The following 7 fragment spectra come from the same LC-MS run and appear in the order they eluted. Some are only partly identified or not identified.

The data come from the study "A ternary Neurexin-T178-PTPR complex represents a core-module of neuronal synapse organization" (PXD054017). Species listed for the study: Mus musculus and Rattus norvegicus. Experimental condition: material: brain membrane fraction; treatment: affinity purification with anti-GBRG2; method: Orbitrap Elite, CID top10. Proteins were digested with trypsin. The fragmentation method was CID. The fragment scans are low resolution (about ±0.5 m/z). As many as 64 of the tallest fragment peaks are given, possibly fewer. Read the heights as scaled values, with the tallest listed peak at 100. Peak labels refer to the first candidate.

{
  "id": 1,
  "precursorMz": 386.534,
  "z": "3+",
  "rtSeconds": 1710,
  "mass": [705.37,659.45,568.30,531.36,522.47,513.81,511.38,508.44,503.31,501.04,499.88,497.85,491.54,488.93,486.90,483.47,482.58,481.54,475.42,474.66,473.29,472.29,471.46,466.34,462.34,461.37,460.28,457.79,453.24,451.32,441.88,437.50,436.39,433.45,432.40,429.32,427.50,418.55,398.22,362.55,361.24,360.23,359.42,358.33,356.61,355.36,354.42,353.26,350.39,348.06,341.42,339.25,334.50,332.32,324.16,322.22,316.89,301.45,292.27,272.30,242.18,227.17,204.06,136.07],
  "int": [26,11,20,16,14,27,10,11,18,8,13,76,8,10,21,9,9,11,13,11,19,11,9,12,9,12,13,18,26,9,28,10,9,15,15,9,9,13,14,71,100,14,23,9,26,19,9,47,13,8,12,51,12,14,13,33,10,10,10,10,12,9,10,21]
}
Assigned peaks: none
Rank 1: unassigned

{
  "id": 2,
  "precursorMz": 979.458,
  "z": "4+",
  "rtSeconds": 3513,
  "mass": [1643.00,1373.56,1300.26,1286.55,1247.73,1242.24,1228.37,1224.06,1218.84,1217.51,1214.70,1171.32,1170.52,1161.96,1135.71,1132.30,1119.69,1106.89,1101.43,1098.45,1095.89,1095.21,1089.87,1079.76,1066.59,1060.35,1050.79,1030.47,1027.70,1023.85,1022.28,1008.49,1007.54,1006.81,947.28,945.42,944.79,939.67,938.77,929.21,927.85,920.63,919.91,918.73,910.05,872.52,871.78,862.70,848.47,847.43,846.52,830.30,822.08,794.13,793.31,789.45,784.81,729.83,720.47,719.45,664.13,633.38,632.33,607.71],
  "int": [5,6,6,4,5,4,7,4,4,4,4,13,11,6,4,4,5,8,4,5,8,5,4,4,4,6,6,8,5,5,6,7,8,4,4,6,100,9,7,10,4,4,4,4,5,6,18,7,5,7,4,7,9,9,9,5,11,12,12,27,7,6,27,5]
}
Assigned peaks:
632.33	y5
719.45	y6
847.43	y7
1007.54	y8
1170.52	y9
729.83	b13++
793.31	b14++
1643.00	b15
822.08	b15++
871.78	b16++
929.21	b17++
633.38	y5 iso1
720.47	y6 iso1
848.47	y7 iso1
Rank 1: EQPRPHVSVNSLLQGVDANGLQNGSM[Oxidation]YC[Carbamidomethyl]QSPEC[Carbamidomethyl]AR 0.90
Mods: oxidation on M26, carbamidomethylation on C28 and carbamidomethylation on C33 | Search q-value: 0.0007 | Order taken from the database: E1-L13, A18-M26, P31-R35

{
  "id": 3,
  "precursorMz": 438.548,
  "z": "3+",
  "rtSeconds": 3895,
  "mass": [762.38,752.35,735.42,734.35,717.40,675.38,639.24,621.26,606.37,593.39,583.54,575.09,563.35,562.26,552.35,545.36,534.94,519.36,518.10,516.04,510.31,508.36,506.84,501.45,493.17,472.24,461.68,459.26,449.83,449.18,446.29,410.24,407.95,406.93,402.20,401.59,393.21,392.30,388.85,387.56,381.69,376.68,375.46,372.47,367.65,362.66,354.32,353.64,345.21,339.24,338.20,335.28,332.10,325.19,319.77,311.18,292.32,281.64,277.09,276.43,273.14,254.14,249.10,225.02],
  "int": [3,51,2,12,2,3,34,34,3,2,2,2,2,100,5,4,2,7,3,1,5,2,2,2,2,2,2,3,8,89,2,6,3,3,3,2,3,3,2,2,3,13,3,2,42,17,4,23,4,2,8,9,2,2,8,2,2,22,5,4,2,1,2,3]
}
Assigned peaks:
335.28	y2
449.18	y3
562.26	y4
281.64	y4++
675.38	y5
338.20	y5++
762.38	y6
381.69	y6++
519.36	y8++
277.09	b2
552.35	b4
639.24	b5
752.35	b6
376.68	b6++
621.26	b5-H2O
734.35	b6-H2O
367.65	b6-H2O++
249.10	a2
563.35	y4 iso1
735.42	b6-H2O iso1
Rank 1: FEFQSLLNC[Carbamidomethyl]R 0.99
Mods: carbamidomethylation on C9 | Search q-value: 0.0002 | Order taken from the database: F1-E2, F3-Q4, C9-R10

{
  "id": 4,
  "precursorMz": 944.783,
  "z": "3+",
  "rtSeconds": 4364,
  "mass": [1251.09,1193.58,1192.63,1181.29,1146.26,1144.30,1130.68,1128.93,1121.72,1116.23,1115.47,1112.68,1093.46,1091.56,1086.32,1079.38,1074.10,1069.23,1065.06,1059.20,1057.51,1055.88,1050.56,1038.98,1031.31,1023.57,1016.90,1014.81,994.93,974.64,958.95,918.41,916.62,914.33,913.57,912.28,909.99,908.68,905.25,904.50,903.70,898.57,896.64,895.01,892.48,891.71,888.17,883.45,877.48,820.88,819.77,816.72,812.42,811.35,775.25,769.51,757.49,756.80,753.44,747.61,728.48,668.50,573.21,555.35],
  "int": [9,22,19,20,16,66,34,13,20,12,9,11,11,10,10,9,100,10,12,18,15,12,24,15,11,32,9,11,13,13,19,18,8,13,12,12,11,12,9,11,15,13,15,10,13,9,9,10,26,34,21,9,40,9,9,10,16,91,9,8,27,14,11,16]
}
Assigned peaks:
728.48	y13++
756.80	y14++
820.88	y15++
877.48	y16++
958.95	y17++
1023.57	y18++
1074.10	y19++
1130.68	y20++
1181.29	y21++
573.21	b5
1079.38	b9
1192.63	b10
Rank 1: [Gln->pyro-Glu]-QVFNTLTEYIQGPC[Carbamidomethyl]TGNQQSLAHSR 0.90
Mods: cyclisation to pyroglutamate on the N-terminus and carbamidomethylation on C14 | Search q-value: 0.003 | Order taken from the database: Q1-N4, P13-R25

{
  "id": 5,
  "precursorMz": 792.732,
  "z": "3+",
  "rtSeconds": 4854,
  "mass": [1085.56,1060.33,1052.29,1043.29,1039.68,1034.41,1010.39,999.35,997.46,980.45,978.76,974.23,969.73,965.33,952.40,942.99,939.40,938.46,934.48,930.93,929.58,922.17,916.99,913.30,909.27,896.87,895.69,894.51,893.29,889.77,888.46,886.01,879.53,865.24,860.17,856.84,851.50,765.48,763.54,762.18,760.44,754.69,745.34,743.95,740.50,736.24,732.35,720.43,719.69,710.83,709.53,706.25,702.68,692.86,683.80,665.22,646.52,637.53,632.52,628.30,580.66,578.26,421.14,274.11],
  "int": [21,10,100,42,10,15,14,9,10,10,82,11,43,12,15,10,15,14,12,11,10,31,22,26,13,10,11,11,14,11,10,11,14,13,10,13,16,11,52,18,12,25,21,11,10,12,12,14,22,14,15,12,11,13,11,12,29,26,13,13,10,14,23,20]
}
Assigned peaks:
274.11	y3
421.14	y4
851.50	y8
938.46	y9
1085.56	y10
646.52	b12++
763.54	b14++
922.17	b17++
978.76	b18++
1052.29	b19++
969.73	b18-H2O++
1043.29	b19-H2O++
Rank 1: GRIYQGTEADSIFSGFLIFPSA 0.90
Mods: none | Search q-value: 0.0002 | Order taken from the database: G1-I12, G15-L17, P20-A22

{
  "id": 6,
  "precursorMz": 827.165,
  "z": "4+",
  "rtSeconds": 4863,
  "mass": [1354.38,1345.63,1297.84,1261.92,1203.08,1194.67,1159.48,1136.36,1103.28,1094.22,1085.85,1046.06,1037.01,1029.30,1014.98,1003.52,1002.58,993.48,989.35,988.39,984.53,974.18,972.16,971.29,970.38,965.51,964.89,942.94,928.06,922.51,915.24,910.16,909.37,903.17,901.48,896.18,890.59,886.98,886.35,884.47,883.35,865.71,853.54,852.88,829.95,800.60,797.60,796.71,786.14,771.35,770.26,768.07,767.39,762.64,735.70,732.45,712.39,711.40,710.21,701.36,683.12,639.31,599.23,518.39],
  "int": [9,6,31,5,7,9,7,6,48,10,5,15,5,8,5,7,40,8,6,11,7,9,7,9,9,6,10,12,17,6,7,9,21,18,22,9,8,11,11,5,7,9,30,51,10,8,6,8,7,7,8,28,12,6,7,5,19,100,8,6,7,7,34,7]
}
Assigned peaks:
599.23	y4
518.39	y8++
711.40	y12++
768.07	y13++
852.88	y15++
974.18	y17++
1002.58	y18++
1046.06	y19++
1103.28	y20++
1159.48	y21++
1203.08	y22++
896.18	y25+++
901.48	b9
988.39	b10
829.95	b17++
886.35	b18++
942.94	b19++
1297.84	b26++
1354.38	b27++
1094.22	y20-H2O++
770.26	b8-H2O
883.35	b9-H2O
970.38	b10-H2O
909.37	y16++ or y26-H2O+++
989.35	b10 iso1
Rank 1: VYDQGGPALSLNSGELGLLGDLTHDAIFNYR 0.99
Mods: none | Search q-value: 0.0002 | Order taken from the database: V1-G6, P7-L9, E15-L16, G20-T23, H24-A26, F28-R31

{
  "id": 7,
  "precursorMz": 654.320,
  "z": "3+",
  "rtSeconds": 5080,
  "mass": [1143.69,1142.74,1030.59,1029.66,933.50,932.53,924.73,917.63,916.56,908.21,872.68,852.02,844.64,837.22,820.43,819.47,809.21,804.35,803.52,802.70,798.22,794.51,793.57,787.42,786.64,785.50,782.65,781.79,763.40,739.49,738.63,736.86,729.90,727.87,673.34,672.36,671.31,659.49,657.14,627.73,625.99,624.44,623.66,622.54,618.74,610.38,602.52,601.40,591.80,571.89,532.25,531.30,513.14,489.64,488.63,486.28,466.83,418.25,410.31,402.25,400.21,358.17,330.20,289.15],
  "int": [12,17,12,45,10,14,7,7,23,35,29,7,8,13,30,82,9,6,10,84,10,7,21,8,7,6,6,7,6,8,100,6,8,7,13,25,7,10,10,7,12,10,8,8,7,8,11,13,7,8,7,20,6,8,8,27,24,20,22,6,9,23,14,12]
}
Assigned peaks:
289.15	y3
418.25	y4
531.30	y5
659.49	y6
819.47	y7
410.31	y7++
932.53	y8
466.83	y8++
738.63	y12++
802.70	y13++
852.02	y14++
358.17	b3
486.28	b4
672.36	b5
787.42	b6
1029.66	b8
571.89	b9++
837.22	b13++
872.68	b14++
908.21	b15++
400.21	y4-H2O
793.57	y13-H2O++
763.40	b12-H2O++
330.20	a3 or y6++
916.56	b7 or y15-H2O++
532.25	y5 iso1
673.34	b5 iso1
820.43	y7 iso1
933.50	y8 iso1
1030.59	b8 iso1
Rank 1: [Gln->pyro-Glu]-QFVQWDELLC[Carbamidomethyl]QLEAAK 0.99
Mods: cyclisation to pyroglutamate on the N-terminus and carbamidomethylation on C10 | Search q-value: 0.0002 | Order taken from the database: Q1-F2, E7-L8